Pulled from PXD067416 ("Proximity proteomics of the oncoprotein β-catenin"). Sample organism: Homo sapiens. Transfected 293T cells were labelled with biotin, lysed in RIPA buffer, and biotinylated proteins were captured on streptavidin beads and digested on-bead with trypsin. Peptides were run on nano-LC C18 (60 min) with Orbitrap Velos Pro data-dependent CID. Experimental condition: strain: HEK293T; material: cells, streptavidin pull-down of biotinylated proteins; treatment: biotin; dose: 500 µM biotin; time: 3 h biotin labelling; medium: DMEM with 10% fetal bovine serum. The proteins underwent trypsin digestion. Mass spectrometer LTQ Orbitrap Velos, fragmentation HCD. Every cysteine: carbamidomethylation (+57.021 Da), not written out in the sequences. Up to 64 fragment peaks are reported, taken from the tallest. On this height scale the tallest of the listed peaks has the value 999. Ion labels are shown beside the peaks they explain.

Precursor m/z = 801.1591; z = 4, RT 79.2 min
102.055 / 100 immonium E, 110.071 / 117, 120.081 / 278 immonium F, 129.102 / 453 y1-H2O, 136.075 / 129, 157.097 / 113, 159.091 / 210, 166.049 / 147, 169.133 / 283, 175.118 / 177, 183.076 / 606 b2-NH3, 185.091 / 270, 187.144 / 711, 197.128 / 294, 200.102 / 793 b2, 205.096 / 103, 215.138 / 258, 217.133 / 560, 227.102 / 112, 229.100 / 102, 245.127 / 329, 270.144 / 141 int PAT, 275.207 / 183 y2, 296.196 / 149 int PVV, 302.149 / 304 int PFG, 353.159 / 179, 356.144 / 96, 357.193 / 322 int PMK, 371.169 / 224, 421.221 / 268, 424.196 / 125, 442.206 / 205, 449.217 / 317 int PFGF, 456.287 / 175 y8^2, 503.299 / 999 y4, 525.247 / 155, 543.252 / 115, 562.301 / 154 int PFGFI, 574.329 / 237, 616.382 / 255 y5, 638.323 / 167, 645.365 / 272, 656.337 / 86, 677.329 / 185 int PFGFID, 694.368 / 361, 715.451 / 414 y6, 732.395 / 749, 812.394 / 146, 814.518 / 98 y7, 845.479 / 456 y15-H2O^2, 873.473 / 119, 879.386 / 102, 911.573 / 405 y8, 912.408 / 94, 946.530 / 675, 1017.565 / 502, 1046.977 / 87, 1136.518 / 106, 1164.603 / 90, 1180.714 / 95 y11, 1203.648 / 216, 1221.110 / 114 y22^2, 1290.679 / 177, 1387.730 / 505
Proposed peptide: AQPFGFIDSDTDAEEERIPATPVVIPMKK
Estimated confidence: fairly high, 90%
Also possible: -
Modifications: none
Calculated monoisotopic mass: 3200.6064 Da
Precursor error: +0.3 ppm
Bond coverage: 9 of 28
Organism: Homo sapiens
Observed mass: 3200.607 Da
Residues the ladder does not order: A1-Q2, P3-I7, D8-I18, P19-T21, P26-M27